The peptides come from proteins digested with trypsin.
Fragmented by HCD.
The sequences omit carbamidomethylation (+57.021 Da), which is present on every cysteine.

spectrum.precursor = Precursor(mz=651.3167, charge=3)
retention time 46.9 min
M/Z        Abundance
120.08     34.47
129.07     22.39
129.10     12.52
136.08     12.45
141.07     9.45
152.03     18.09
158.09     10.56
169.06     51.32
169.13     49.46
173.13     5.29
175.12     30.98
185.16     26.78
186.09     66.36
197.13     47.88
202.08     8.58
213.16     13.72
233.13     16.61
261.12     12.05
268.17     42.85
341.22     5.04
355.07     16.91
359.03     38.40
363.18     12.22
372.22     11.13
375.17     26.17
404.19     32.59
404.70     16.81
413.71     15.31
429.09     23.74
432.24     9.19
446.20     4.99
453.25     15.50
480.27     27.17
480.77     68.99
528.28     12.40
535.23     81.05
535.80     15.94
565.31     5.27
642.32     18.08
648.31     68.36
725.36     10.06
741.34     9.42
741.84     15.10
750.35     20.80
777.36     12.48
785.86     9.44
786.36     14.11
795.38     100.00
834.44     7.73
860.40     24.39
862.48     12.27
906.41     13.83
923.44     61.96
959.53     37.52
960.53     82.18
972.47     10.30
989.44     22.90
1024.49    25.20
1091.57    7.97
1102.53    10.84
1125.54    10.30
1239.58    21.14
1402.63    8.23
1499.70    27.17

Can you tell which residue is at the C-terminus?
Arginine (R)

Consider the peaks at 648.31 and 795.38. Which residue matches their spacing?
The peaks are 147.07 apart, matching phenylalanine (F) with residue mass 147.07.

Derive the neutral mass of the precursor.
1950.928 Da, calculated as (m/z − 1.00728) × 3.

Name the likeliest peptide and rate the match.
1) GQPVAPYNTTQFLMNDR (0.99)

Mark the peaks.
120.08,imm. F
136.08,imm. Y
158.09,a2
169.06,b2-17
169.13,int PV-28
175.12,y1
186.09,b2
197.13,int PV
233.13,int PY-28
261.12,int PY
268.17,int PVA
375.17,int PYN
404.19,y3
446.20,int APYN
453.25,b5
528.28,int PVAPY
535.23,y4
642.32,int PVAPYN
648.31,y5
741.34,y12-18^2
741.84,y12-17^2
750.35,y12^2
777.36,y6-18
785.86,y13^2
786.36,y13^2 13C
795.38,y6
906.41,y7-17
923.44,y7
1024.49,y8
1125.54,y9
1239.58,y10
1402.63,y11
1499.70,y12